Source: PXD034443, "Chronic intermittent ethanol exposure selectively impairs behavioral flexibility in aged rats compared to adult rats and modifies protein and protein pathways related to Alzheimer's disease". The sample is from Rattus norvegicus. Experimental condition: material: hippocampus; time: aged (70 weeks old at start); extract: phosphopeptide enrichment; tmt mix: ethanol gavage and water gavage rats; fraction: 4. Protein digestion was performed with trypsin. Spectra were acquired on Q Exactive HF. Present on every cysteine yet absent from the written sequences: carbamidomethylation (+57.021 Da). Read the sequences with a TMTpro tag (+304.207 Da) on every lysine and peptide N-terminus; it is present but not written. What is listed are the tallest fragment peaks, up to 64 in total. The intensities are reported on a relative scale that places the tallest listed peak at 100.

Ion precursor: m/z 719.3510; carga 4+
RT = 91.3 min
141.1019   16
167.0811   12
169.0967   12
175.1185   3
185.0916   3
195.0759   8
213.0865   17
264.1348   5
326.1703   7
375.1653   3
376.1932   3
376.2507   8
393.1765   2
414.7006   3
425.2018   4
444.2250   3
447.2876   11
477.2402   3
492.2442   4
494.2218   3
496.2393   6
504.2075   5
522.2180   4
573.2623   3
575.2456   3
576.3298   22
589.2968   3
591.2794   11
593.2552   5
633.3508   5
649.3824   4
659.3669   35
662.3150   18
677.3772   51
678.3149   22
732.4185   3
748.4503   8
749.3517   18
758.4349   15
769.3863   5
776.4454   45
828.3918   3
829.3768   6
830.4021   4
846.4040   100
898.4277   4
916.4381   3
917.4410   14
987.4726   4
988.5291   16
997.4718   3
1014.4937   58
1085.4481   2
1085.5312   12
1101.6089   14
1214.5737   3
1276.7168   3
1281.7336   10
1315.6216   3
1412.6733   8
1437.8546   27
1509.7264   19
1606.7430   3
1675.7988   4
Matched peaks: 846.4040 (y8); 1014.4937 (y10); 677.3772 (b4); 776.4454 (b5); 659.3669 (b4-H2O); 678.3149 (y6); 576.3298 (b3); 1509.7264 (y15); 749.3517 (y7); 213.0865 (int. PD); 141.1019 (int. AP-CO); 988.5291 (b7); 758.4349 (b5-H2O); 1101.6089 (b8); 917.4410 (y9); 1085.5312 (y11); 169.0967 (int. AP); 591.2794 (y5); 447.2876 (b2); 1412.6733 (y14); 748.4503 (a5); 376.2507 (b1); 326.1703 (int. PDL); 496.2393 (int. PPTEA); 829.3768 (y8-NH3); 425.2018 (int. PPTE); 1675.7988 (y17-H3PO4); 649.3824 (a4); 1214.5737 (y12); 175.1185 (y1); 477.2402 (y4); 1315.6216 (y13); 185.0916 (int. PD-CO); 414.7006 (y8-H2O 2+); 997.4718 (y10-NH3); 828.3918 (y8-H2O); 376.1932 (y3)
Matches:
- AAETVPDLPS[+79.9663]PPTEAPAPASNTSNR	0.99
Formula: C113[13C]7H194N31[15N]2O46P; Theoretical neutral mass: 2873.3769 Da; Mass error: -0.7 ppm; Matched intensity: 79%; Bond coverage: 21 of 24; Protein: Target of myb1 like 2 membrane trafficking protein (Tom1l2, A0A8I5ZP70); Residues: 491-515; Neutral mass: 2873.375 Da; Residues whose order the peaks leave open: P6-D7, P9-S10, S23-N24